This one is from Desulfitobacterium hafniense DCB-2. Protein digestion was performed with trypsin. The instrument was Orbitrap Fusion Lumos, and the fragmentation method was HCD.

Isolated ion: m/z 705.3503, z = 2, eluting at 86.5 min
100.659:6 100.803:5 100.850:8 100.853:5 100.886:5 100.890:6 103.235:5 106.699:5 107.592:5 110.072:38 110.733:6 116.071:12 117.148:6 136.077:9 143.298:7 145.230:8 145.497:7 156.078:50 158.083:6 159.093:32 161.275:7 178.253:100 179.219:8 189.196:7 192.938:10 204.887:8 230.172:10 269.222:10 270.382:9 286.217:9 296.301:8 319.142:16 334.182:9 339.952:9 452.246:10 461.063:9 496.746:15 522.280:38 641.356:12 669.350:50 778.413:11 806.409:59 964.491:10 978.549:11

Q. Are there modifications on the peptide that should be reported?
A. Yes. Mods: a TMT 6/10/11-plex tag on the N-terminus.

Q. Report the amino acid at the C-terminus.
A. Histidine (H).

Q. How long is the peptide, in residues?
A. Its length is 8 residues.

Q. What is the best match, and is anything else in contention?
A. (+229.16)-YEFHWVYH
Probability: 99%
Alternatives: none found

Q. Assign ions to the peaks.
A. 110.072 (imm(H)), 136.077 (imm(Y)), 156.078 (y1), 159.093 (imm(W)), 230.172 (intact tag), 319.142 (y2), 496.746 (b5++), 522.280 (b2), 641.356 (a3), 669.350 (b3), 778.413 (a4), 806.409 (b4)

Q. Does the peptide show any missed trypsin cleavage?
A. There are none.

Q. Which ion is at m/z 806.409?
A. m/z 806.409 is identified as b4, representing the first 4 residues (YEFH), charge 1+.